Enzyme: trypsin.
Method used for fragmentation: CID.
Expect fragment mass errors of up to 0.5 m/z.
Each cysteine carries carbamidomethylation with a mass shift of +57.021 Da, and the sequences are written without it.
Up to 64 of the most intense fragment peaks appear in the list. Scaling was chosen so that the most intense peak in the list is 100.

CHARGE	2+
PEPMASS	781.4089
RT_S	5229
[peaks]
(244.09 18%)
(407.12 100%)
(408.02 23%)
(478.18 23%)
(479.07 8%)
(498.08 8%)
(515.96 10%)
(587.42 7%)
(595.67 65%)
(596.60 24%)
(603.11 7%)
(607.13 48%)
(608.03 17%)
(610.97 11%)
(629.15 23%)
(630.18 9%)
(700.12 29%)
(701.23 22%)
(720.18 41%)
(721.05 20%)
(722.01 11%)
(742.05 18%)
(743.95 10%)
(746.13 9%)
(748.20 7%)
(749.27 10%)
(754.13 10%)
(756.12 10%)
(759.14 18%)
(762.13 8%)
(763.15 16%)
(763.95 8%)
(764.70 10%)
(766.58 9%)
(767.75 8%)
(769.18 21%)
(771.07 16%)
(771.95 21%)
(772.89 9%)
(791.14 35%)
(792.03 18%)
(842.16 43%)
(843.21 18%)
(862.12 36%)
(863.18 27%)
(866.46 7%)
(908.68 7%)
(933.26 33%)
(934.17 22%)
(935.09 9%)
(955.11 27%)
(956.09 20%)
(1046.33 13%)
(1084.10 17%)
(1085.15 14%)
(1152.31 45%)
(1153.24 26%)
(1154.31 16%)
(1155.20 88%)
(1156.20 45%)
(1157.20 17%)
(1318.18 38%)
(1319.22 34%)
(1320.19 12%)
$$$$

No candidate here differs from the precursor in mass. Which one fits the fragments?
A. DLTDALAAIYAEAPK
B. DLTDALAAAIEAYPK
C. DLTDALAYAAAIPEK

Selected: B, DLTDALAAAIEAYPK. In terms of matched b and y ions, the counts are 10 for A, 18 for B and 8 for C.

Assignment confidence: 99%
Matched peaks: 244.09 is y2, 407.12 is y3, 408.02 is y3 isotope, 478.18 is y4, 479.07 is y4 isotope, 498.08 is b5-H2O, 515.96 is b5, 607.13 is y5, 608.03 is y5 isotope, 610.97 is b6-H2O, 629.15 is b6, 630.18 is b6 isotope, 700.12 is b7, 720.18 is y6, 721.05 is y6 isotope, 771.07 is b8, 791.14 is y7, 792.03 is y7 isotope, 842.16 is b9, 843.21 is b9 isotope, 862.12 is y8, 933.26 is y9, 934.17 is y9 isotope, 955.11 is b10, 956.09 is b10 isotope, 1046.33 is y10, 1155.20 is b12, 1156.20 is b12 isotope, 1318.18 is b13, 1319.22 is b13 isotope